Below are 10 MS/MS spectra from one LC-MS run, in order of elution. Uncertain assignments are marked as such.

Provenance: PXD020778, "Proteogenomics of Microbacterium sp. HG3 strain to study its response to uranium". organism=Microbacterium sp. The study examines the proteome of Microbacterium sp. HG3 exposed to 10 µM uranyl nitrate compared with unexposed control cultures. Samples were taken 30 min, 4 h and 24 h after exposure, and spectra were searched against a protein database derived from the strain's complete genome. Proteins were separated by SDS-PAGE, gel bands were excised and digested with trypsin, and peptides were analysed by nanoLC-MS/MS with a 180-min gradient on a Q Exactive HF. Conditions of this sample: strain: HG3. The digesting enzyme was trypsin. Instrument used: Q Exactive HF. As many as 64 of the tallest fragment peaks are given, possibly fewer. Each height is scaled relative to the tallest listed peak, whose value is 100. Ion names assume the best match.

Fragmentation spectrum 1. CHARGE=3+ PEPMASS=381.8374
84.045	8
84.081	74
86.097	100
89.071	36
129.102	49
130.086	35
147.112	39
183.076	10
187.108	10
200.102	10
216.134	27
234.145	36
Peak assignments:
ion	m/z
y1 +K	147.11
y2 +S	234.15
y1-H2O	129.10
y1-NH3	130.09
y2-H2O	216.13
imm E-H2O	84.05
imm K-NH3	84.08
Plausible peptides:
1. EYQEVM[Oxidation]NSK (0.80)
Neutral mass: 1142.490 Da

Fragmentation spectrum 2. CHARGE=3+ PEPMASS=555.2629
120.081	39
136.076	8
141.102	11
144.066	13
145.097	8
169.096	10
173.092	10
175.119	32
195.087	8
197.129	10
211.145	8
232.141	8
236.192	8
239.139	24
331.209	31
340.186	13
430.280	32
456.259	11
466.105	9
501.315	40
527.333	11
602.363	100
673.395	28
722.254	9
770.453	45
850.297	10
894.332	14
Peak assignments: nothing assigned
Plausible peptides: unknown
Neutral mass: 1662.767 Da

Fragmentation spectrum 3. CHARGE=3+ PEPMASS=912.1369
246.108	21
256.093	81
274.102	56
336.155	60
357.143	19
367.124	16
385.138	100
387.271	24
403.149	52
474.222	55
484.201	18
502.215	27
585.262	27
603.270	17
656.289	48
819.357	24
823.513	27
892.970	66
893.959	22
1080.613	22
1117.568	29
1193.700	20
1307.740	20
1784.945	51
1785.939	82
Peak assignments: nothing assigned
Plausible peptides: none found
Neutral mass: 2733.389 Da

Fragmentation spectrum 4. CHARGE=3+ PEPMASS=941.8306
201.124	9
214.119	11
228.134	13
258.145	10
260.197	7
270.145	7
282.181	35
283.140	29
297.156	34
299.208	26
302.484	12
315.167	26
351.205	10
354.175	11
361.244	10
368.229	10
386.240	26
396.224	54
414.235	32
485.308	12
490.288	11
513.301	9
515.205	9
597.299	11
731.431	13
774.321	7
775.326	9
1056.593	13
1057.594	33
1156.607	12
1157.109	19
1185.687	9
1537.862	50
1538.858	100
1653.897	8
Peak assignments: nothing assigned
Plausible peptides: none found
Neutral mass: 2822.470 Da

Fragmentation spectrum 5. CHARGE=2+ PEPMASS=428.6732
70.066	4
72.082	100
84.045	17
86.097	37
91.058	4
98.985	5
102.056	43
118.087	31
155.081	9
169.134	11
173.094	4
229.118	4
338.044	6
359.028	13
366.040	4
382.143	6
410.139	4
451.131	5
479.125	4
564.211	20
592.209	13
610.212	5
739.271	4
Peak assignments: nothing assigned
Plausible peptides: not identified
Neutral mass: 855.332 Da

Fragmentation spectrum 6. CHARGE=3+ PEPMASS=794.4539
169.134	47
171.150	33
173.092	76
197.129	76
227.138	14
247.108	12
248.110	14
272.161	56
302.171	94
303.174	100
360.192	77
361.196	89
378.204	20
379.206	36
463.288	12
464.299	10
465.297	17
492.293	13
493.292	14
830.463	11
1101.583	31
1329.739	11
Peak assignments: nothing assigned
Plausible peptides: no peptide assigned
Neutral mass: 2380.340 Da

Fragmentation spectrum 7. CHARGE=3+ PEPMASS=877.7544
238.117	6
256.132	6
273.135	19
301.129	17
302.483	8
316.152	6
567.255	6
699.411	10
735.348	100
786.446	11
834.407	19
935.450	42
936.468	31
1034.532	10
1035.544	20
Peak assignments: nothing assigned
Plausible peptides: no confident match
Neutral mass: 2630.241 Da

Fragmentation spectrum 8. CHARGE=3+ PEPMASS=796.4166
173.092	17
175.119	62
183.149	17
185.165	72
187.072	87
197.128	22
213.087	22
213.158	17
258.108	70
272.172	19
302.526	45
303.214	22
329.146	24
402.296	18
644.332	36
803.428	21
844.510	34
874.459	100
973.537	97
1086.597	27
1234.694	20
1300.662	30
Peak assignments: nothing assigned
Plausible peptides: not identified
Neutral mass: 2386.228 Da

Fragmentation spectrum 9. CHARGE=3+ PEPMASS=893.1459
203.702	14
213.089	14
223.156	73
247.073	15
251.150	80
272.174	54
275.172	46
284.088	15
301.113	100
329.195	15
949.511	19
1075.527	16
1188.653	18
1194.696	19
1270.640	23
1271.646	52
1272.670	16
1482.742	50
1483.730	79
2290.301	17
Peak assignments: nothing assigned
Plausible peptides: unassigned
Neutral mass: 2676.416 Da

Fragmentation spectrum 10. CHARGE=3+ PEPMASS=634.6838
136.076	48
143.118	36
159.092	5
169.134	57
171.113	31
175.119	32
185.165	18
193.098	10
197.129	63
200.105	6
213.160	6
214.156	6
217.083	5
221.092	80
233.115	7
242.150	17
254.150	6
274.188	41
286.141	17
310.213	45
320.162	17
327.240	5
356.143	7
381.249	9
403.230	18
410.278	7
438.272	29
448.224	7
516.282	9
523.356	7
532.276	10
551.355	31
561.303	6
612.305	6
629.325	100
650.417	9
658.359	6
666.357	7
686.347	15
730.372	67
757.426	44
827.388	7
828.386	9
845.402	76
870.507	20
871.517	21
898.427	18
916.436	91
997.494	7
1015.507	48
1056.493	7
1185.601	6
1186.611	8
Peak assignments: nothing assigned
Plausible peptides: unassigned
Neutral mass: 1901.030 Da